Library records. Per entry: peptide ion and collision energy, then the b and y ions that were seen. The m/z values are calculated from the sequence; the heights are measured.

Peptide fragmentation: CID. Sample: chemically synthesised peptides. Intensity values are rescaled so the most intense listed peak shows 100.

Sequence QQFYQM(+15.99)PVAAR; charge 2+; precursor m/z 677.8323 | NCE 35
246.156 ... 8 (y2)
257.124 ... 4 (b2)
257.161 ... 4 (y5(2+))
317.193 ... 24 (y3)
394.708 ... 2 (y7(2+))
404.193 ... 6 (b3)
416.262 ... 1 (y4)
476.239 ... 11 (y8(2+))
513.314 ... 73 (y5)
549.774 ... 16 (y9(2+))
567.256 ... 1 (b4)
660.350 ... 100 (y6)
695.315 ... 2 (b5)
788.408 ... 26 (y7)
842.350 ... 6 (b6)
939.403 ... 1 (b7)
951.472 ... 18 (y8)
1038.471 ... 4 (b8)
1098.540 ... 16 (y9)
1109.508 ... 4 (b9)
1180.546 ... 2 (b10)
1226.599 ... 2 (y10)

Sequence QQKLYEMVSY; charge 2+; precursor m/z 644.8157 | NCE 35
182.081 ... 4 (y1)
257.124 ... 3 (b2)
269.113 ... 100 (y2)
368.182 ... 24 (y3)
385.219 ... 2 (b3)
395.708 ... 1 (b6(2+))
461.229 ... 12 (b7(2+))
498.303 ... 10 (b4)
499.222 ... 22 (y4)
510.763 ... 48 (b8(2+))
516.757 ... 6 (y8(2+))
554.279 ... 66 (b9(2+))
628.265 ... 30 (y5)
661.367 ... 8 (b5)
790.409 ... 10 (b6)
791.328 ... 17 (y6)
904.412 ... 27 (y7)
921.450 ... 15 (b7)
1020.518 ... 61 (b8)
1032.507 ... 9 (y8)
1107.550 ... 3 (b9)
1160.566 ... 1 (y9)

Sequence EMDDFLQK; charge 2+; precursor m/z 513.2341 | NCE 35
147.113 ... 17 (y1)
261.090 ... 5 (b2)
268.166 ... 1 (y4(2+))
275.171 ... 61 (y2)
376.117 ... 1 (b3)
383.193 ... 17 (y6(2+))
388.255 ... 77 (y3)
448.713 ... 3 (y7(2+))
491.144 ... 4 (b4)
535.324 ... 100 (y4)
638.213 ... 1 (b5)
650.351 ... 34 (y5)
751.297 ... 6 (b6)
765.378 ... 73 (y6)
879.355 ... 5 (b7)
896.418 ... 1 (y7)

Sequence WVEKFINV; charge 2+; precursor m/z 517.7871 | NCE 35
232.129 ... 16 (y2)
272.150 ... 1 (b4(2+))
286.155 ... 32 (b2)
345.213 ... 3 (y3)
375.213 ... 1 (y6(2+))
402.226 ... 2 (b6(2+))
415.198 ... 6 (b3)
424.747 ... 1 (y7(2+))
459.248 ... 54 (b7(2+))
492.282 ... 4 (y4)
543.293 ... 2 (b4)
620.377 ... 9 (y5)
690.361 ... 4 (b5)
749.419 ... 100 (y6)
803.445 ... 35 (b6)
848.488 ... 7 (y7)
917.488 ... 15 (b7)

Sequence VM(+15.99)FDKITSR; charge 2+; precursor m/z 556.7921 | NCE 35
175.119 ... 3 (y1)
238.645 ... 1 (y4(2+))
247.111 ... 18 (b2)
262.151 ... 5 (y2)
302.692 ... 5 (y5(2+))
319.154 ... 1 (b5(2+))
360.206 ... 2 (y6(2+))
363.199 ... 28 (y3)
394.180 ... 6 (b3)
426.220 ... 1 (b7(2+))
433.740 ... 47 (y7(2+))
476.283 ... 39 (y4)
507.258 ... 83 (y8(2+))
509.206 ... 14 (b4)
604.378 ... 50 (y5)
637.301 ... 3 (b5)
719.405 ... 29 (y6)
750.385 ... 8 (b6)
851.433 ... 2 (b7)
866.473 ... 100 (y7)
938.465 ... 3 (b8)
1013.508 ... 1 (y8)

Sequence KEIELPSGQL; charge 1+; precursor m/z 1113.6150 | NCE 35
317.182 ... 1 (y3)
371.229 ... 17 (b3)
404.214 ... 2 (y4)
500.271 ... 10 (b4)
501.267 ... 96 (y5)
613.356 ... 100 (b5)
614.351 ... 52 (y6)
710.408 ... 6 (b6)
743.393 ... 5 (y7)
797.440 ... 13 (b7)
854.462 ... 25 (b8)
856.477 ... 6 (y8)
982.520 ... 95 (b9)
985.520 ... 4 (y9)

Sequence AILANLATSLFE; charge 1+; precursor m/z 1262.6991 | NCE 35
369.250 ... 1 (b4)
408.213 ... 1 (y3)
483.293 ... 2 (b5)
495.245 ... 1 (y4)
596.293 ... 13 (y5)
596.377 ... 13 (b6)
667.330 ... 17 (y6)
667.414 ... 17 (b7)
768.461 ... 9 (b8)
780.414 ... 7 (y7)
855.493 ... 17 (b9)
894.457 ... 6 (y8)
965.494 ... 6 (y9)
968.578 ... 100 (b10)
1078.578 ... 7 (y10)
1115.646 ... 80 (b11)
1191.662 ... 4 (y11)

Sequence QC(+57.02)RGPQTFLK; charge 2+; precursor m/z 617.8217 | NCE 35
260.197 ... 17 (y2)
289.096 ... 5 (b2)
300.140 ... 2 (b5(2+))
364.169 ... 6 (b6(2+))
367.216 ... 2 (y6(2+))
407.265 ... 23 (y3)
414.693 ... 11 (b7(2+))
445.198 ... 13 (b3)
473.777 ... 7 (y8(2+))
488.227 ... 27 (b8(2+))
502.219 ... 10 (b4)
508.313 ... 32 (y4)
544.769 ... 47 (b9(2+))
553.792 ... 30 (y9(2+))
599.272 ... 100 (b5)
636.372 ... 3 (y5)
727.330 ... 29 (b6)
733.424 ... 8 (y6)
790.446 ... 18 (y7)
828.378 ... 20 (b7)
946.547 ... 7 (y8)
975.447 ... 41 (b8)
1088.531 ... 62 (b9)
1106.578 ... 15 (y9)

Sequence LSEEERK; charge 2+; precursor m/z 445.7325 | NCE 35
147.113 ... 8 (y1)
201.123 ... 27 (b2)
303.214 ... 38 (y2)
330.166 ... 16 (b3)
345.674 ... 18 (y5(2+))
372.680 ... 10 (b6(2+))
389.190 ... 100 (y6(2+))
432.257 ... 29 (y3)
459.209 ... 3 (b4)
561.299 ... 32 (y4)
588.251 ... 9 (b5)
690.342 ... 38 (y5)
744.352 ... 10 (b6)
777.374 ... 25 (y6)